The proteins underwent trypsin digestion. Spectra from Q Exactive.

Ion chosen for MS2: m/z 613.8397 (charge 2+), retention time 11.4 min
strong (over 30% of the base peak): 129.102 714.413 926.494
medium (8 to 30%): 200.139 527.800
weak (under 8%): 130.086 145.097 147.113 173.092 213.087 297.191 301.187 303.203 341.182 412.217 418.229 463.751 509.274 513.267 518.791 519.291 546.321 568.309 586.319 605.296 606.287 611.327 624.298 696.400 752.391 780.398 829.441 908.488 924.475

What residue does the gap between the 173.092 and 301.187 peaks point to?
Gap 128.095: lysine (K), residue mass 128.095.

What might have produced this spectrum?
#1 TAKPDPAKN[+0.9840]GVK [99%]

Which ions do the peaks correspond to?
129.102 y1-H2O
130.086 y1-NH3
145.097 a2
147.113 y1
173.092 b2
200.139 int AK
213.087 int PD
297.191 int AKP
301.187 b3
303.203 y3
341.182 b7++
412.217 int AKPD
418.229 y4
463.751 y9++
509.274 int PDPAK
513.267 b5
518.791 y10-H2O++
519.291 y10-H2O++ 13C
527.800 y10++
546.321 y5
568.309 int PAKN[+0.9840]GV
624.298 int PDPAKN[+0.9840]
714.413 y7
829.441 y8
908.488 y9-H2O
924.475 b9
926.494 y9

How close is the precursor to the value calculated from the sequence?
Error in ppm: -1.5 (calculated m/z 613.8406).

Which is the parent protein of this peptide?
Microtubule-associated protein futsch,Electromotor neuron-associated protein 2 (MEDL_48354, A0A8S3TQ29), residues 1217 to 1228.